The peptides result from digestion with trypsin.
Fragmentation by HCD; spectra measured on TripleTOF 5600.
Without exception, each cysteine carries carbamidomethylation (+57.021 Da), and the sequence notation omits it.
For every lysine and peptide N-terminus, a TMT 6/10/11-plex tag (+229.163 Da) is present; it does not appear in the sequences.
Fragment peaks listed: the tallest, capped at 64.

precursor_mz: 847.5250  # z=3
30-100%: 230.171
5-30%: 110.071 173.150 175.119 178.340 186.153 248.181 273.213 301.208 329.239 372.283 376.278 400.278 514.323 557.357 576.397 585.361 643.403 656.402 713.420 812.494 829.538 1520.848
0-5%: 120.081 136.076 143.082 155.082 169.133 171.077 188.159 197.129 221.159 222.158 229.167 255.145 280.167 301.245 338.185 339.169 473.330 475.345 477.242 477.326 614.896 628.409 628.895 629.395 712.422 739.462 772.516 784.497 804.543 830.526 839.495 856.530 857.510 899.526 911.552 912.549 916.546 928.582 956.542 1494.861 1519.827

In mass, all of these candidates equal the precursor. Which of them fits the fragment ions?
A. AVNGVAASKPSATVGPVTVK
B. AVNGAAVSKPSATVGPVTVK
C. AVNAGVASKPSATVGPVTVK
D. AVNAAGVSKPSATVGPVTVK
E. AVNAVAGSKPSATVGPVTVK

Candidate D. In terms of matched b and y ions, the counts are 11 for A, 12 for B, 12 for C, 14 for D and 12 for E.

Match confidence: high, 90%
Identified fragments: 376.278 y1, 475.345 y2, 576.397 y3, 772.516 y5, 829.538 y6, 301.208 b1, 400.278 b2, 514.323 b3, 585.361 b4, 656.402 b5, 713.420 b6, 812.494 b7, 899.526 b8, 628.895 b9++, 856.530 y13-NH3++, 712.422 b11-NH3++, 1494.861 b12-NH3, 273.213 a1, 372.283 a2, 784.497 a7, 230.171 whole tag